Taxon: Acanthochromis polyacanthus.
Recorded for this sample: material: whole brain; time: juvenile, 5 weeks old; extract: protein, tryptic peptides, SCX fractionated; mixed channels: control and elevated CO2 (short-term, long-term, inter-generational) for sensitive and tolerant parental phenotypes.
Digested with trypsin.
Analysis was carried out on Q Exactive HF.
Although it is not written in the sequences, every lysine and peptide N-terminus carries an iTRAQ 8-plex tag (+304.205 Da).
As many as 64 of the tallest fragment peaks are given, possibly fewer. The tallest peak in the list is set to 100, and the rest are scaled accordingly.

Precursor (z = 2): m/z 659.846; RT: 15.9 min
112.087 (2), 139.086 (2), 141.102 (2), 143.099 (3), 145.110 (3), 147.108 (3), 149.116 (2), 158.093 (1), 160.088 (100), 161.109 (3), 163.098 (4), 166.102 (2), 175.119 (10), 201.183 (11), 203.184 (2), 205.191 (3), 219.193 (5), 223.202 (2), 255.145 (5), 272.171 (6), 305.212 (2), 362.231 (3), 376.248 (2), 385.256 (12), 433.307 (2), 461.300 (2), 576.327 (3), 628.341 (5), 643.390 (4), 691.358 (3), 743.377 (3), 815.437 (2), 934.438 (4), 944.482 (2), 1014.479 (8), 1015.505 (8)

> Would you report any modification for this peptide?
No modifications to list.

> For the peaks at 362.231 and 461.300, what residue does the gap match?
The residue mass of valine (V) is 99.068, which matches the gap of 99.069.

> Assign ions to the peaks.
immonium R-NH3 at 112.09; y1-NH3 at 158.09; y1 at 175.12; y2-NH3 at 255.15; y2 at 272.17; whole tag at 305.21; b1 at 362.23; y3 at 385.26; a2 at 433.31; b2 at 461.30; b3 at 576.33; y6 at 628.34; b4 at 691.36; y7 at 743.38; b7 at 934.44

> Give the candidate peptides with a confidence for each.
GVDDGADIPR
Confidence: firm

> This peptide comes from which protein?
IQ motif and SEC7 domain-containing protein 3 (A0A3Q1GNE1), residues 765 to 774 (not unique: other genes encoding it, 1).

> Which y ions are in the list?
y1, y2, y3, y6 and y7.

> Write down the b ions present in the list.
b1, b2, b3, b4 and b7.